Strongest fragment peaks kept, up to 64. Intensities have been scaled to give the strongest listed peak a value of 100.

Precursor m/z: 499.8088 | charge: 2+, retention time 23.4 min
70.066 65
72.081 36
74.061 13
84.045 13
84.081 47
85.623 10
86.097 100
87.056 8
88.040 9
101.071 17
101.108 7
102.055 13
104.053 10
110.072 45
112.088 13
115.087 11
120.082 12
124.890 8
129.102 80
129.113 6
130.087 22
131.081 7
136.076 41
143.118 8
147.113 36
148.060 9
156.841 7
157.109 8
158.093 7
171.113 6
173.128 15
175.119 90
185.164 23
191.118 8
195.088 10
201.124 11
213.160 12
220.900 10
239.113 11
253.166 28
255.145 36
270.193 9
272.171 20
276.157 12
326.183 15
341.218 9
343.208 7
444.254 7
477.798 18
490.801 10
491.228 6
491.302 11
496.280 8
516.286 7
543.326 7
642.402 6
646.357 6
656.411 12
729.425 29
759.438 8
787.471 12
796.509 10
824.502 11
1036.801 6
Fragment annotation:
- y1, 175.12
- y3, 343.21
- y4, 444.25
- y5, 543.33
- y5²⁺, 272.17
- y6, 642.40
- y7, 729.43
- b2, 270.19
- b6, 656.41
- b8, 824.50
- y1-H2O, 157.11
- y1-NH3, 158.09
- y3-NH3, 326.18
- b2-NH3, 253.17
- a8, 796.51
- p-H2O²⁺, 490.80
- p-NH3²⁺, 491.30
- internal VT-CO, 173.13
- internal VT, 201.12
- P immonium, 70.07
- V immonium, 72.08
- T immonium, 74.06
- L/I immonium, 86.10
- R-NH3 immonium, 112.09
- R immonium, 129.11
Best match: LRSVVTPAR [98%]
Modifications: none
Chemical formula: C43H79N15O12
Calculated mass: 997.6033 Da
Explained intensity: 47%
Protein: Acyl-protein thioesterase 2 (LYPLA2, O95372)
Neutral mass: 997.603 Da

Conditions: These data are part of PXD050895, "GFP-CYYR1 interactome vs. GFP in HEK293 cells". In terms of species, the sample is from Homo sapiens. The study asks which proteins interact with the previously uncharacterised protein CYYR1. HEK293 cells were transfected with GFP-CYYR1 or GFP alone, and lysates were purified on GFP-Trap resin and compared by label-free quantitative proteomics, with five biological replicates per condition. Recorded for this sample: strain: HEK293; material: cell lysate; extract: GFP-Trap affinity pull-down. The peptides result from digestion with trypsin. Acquisition details: instrument Q Exactive HF-X, fragmentation HCD.